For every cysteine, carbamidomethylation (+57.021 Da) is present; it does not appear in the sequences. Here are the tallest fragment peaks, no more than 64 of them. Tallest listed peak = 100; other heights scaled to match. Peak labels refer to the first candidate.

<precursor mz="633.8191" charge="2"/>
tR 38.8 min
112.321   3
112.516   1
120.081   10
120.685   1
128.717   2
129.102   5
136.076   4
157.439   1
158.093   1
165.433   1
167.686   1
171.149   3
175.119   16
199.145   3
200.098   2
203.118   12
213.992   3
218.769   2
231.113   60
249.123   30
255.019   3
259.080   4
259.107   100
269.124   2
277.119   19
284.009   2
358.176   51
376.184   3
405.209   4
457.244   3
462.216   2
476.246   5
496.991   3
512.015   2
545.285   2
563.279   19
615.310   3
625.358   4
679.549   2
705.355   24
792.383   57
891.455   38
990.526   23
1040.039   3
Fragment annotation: 120.08 is imm(F); 158.09 is y1-NH3; 171.15 is int. VV-CO; 175.12 is y1; 199.15 is int. VV; 249.12 is a2; 259.11 is b2-H2O; 277.12 is b2; 358.18 is b3-H2O; 376.18 is b3; 405.21 is y3; 457.24 is b4-H2O; 476.25 is y4; 563.28 is y5; 615.31 is b6-H2O; 705.36 is y7; 792.38 is y8; 891.46 is y9; 990.53 is y10
Match: [Acetyl]-SFVVSAASATER
How sure: firm
Runners-up: none in contention
Chemical formula: C54H87N15O20 | Monoisotopic mass: 1265.6252 Da | Matched intensity: 76% | Protein's organism: Homo sapiens | Observed mass: 1265.624 Da | Residues the ladder does not order: S1-F2, T10-E11

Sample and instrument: Species sampled: Homo sapiens. Digestion protease: trypsin. Fragmentation technique: HCD.